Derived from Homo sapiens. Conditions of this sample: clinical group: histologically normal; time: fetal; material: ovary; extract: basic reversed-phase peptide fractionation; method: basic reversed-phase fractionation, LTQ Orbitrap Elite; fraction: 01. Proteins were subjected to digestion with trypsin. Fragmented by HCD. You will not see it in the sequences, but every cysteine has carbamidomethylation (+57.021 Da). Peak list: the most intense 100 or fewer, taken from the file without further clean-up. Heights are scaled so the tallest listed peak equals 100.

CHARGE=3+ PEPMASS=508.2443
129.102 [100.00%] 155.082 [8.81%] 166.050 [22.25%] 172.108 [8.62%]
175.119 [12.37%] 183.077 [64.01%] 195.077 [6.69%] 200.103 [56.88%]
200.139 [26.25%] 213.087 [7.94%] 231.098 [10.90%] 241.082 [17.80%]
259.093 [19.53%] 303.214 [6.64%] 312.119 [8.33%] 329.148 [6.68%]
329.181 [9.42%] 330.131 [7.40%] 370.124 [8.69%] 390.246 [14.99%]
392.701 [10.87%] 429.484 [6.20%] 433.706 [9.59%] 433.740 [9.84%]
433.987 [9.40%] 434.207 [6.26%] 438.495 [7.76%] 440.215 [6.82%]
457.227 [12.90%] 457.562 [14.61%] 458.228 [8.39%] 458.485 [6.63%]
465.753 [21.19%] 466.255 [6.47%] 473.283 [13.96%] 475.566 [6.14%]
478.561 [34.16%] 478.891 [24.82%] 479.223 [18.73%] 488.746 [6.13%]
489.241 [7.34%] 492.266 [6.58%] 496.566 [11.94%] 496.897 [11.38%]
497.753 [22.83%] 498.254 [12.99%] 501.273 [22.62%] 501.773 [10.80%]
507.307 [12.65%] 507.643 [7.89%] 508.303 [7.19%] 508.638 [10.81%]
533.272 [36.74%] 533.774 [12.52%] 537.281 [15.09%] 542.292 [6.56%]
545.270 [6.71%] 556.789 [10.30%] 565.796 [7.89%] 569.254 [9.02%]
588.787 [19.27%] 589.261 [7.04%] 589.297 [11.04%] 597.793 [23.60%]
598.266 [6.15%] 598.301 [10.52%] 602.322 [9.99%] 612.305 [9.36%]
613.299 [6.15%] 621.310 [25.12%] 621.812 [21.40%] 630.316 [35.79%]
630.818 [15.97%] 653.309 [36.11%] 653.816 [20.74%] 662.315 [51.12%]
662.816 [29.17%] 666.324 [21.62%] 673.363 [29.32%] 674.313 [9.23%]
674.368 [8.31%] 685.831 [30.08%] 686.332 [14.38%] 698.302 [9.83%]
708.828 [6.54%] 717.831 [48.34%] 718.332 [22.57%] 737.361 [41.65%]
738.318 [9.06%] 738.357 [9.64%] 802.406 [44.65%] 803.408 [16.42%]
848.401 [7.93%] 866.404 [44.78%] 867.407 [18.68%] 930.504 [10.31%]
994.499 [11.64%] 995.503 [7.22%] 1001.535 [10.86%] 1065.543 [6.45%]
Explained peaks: 303.21 (y2 +RK), 390.25 (y3 +S), 537.28 (y4 +M(ox)), 666.32 (y5 +E), 737.36 (y6 +A), 866.40 (y7 +E), 433.71 (y7^2+), 994.50 (y8 +K), 497.75 (y8^2+), 1065.54 (y9 +A), 533.27 (y9^2+), 597.79 (y10^2+ +E), 662.32 (y11^2+ +E), 200.10 (b2 +AQ), 329.15 (b3 +E), 129.10 (y1-H2O), 473.28 (y4-CH4SO), 602.32 (y5-CH4SO), 673.36 (y6-CH4SO), 802.41 (y7-CH4SO), 848.40 (y7-H2O), 930.50 (y8-CH4SO), 465.75 (y8-CH4SO^2+), 488.75 (y8-H2O^2+), 489.24 (y8-NH3^2+), 1001.54 (y9-CH4SO), 501.27 (y9-CH4SO^2+), 565.80 (y10-CH4SO^2+), 588.79 (y10-H2O^2+), 630.32 (y11-CH4SO^2+), 653.31 (y11-H2O^2+), 717.83 (y12-NH3^2+), 183.08 (b2-NH3), 312.12 (b3-NH3), 172.11 (a2), 200.14 (int(AK)), 231.10 (int(EE-CO)), 241.08 (int(EE-H2O)), 259.09 (int(EE)), 329.18 (int(EAK)), 330.13 (int(EEA)), 458.23 (int(EEAK)), 434.21 (y7^2+ 13C), 466.26 (y8-CH4SO^2+ 13C), 498.25 (y8^2+ 13C), 501.77 (y9-CH4SO^2+ 13C), 533.77 (y9^2+ 13C), 630.82 (y11-CH4SO^2+ 13C), 653.82 (y11-H2O^2+ 13C), 662.82 (y11^2+ 13C), 674.37 (y6-CH4SO 13C), 718.33 (y12-NH3^2+ 13C), 803.41 (y7-CH4SO 13C), 867.41 (y7 13C), 995.50 (y8 13C)
Proposed peptide: AQEEAKEAEM(ox)SRK
Reliability: confident, 99%
PTMs: oxidation on M10
Calculated mass: 1521.7093 Da
Share of listed intensity explained: 69%
Backbone bonds with an ion: 10 of 12
Protein match: DnaJ homolog subfamily C member 9 (DNAJC9, Q8WXX5)
Residues: 193-205
Protein's organism: Homo sapiens
Observed mass: 1521.711 Da